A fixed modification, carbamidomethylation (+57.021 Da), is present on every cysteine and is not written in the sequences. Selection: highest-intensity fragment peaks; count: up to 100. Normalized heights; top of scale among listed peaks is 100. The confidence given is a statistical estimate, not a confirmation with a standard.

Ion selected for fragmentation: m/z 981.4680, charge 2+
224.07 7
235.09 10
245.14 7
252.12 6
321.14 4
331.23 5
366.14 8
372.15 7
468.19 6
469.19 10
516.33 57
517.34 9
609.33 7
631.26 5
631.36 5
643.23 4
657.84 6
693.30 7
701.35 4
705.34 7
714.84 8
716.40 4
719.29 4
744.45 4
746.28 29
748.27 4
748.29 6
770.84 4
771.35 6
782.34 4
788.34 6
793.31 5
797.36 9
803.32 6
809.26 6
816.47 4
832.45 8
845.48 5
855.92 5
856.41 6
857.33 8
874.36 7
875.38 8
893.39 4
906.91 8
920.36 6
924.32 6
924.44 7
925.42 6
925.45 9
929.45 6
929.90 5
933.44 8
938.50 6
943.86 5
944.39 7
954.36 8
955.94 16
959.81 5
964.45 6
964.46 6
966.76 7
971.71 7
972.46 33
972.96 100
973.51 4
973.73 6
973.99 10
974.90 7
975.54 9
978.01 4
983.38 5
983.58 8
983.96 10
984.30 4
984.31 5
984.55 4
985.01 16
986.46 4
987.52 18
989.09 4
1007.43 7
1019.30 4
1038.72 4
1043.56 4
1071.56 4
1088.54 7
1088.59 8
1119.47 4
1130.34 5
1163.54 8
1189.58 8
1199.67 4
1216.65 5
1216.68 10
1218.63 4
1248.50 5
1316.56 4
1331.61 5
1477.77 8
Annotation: 516.33 [y4]; 631.36 [y5 +D]; 845.48 [y7 +TI]; 1088.59 [y9 +NE]; 1216.68 [y10 +K]; 855.92 [y14 2+]; 924.44 [y15 2+ +H]; 468.19 [b4]; 631.26 [b5 +Y]; 746.28 [b6 +D]; 874.36 [b7 +K]; 1331.61 [b11]; 1071.56 [y9-NH3]; 657.84 [y11-NH3 2+]; 235.09 [b2-NH3]; 321.14 [b3-H2O]; 857.33 [b7-NH3]; 972.46 [precursor-H2O 2+]; 972.96 [precursor-NH3 2+]
Candidates:
- NHSEYDKNETIDNVKR: 0.99
Modified residues: none; Mass error: -1.2 ppm; Bond coverage: 9 of 15; Neutral mass: 1960.921 Da; Order not shown by the fragments: S3-E4, N8-E9, T10-I11, N13-R16

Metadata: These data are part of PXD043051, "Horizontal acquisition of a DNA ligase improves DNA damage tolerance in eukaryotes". The specimen is from Adineta vaga. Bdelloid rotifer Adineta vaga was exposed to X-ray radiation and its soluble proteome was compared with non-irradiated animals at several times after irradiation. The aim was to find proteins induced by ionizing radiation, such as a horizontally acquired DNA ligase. Sample conditions: material: whole animal soluble protein extract. Protease for the digest: trypsin. Spectra from timsTOF Pro.